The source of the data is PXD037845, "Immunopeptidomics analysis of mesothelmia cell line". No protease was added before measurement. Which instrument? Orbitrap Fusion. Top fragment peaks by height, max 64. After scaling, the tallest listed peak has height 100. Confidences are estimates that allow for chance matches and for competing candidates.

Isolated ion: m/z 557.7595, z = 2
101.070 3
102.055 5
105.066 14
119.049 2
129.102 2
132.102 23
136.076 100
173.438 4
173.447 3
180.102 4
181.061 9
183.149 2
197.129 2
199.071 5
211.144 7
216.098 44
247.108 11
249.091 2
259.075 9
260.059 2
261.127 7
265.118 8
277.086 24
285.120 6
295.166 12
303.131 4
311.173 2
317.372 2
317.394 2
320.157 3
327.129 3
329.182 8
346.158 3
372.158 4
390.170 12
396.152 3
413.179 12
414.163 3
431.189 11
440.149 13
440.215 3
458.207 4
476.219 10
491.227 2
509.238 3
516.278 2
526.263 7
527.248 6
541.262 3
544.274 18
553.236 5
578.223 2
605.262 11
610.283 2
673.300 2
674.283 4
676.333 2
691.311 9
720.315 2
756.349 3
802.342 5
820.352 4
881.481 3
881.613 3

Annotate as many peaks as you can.
132.10: y1, 295.17: y2, 216.10: b2, 303.13: b3, 431.19: b4, 544.27: b5, 691.31: b6, 820.35: b7, 553.24: y4-H2O, 199.07: b2-NH3, 285.12: b3-H2O, 413.18: b4-H2O, 414.16: b4-NH3, 526.26: b5-H2O, 527.25: b5-NH3, 673.30: b6-H2O, 674.28: b6-NH3, 756.35: b7-CH4SO, 802.34: b7-H2O, 516.28: a5, 249.09: int. M(+15.99)E-CO, 259.08: int. M(+15.99)E-H2O, 261.13: int. IM(+15.99), 277.09: int. M(+15.99)E, 311.17: int. SQI-H2O, 329.18: int. SQI, 372.16: int. IM(+15.99)E-H2O, 390.17: int. IM(+15.99)E, 440.15: int. M(+15.99)EY, 476.22: int. SQIM(+15.99), 101.07: Q immonium, 102.06: E immonium, 136.08: Y immonium

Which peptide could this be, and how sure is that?
1. SQSQIM(+15.99)EYI	99%

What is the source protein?
Rho guanine nucleotide exchange factor 12 (ARHGEF12, Q9NZN5), residues 1499 to 1507.